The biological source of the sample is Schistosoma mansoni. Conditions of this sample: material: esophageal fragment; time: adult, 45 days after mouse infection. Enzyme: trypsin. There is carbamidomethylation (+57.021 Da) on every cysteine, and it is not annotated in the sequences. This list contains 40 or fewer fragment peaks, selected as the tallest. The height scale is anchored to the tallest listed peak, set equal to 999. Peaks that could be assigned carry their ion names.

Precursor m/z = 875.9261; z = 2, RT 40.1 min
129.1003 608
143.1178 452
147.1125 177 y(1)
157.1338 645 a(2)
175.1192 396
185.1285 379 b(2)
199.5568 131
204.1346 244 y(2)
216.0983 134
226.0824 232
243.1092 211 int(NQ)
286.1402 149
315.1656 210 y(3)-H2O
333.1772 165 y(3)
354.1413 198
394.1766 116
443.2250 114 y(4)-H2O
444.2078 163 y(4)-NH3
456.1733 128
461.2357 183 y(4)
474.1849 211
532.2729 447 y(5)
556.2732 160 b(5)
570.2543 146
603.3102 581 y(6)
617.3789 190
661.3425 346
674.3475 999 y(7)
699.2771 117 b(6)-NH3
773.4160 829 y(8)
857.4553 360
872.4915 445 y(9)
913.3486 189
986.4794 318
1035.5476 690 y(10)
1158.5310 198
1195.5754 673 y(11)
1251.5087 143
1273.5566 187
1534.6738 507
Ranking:
1. AIENQCYVVAAAQEGK: 0.99
Mods: only the fixed ones
Molecular formula: C74H119N21O26S
Mass error: +1.2 ppm
Intensity explained: 58%
Backbone bonds with an ion: 12 of 15
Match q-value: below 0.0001
Observed mass: 1749.838 Da
Order taken from the database: A1-I2, E3-Q5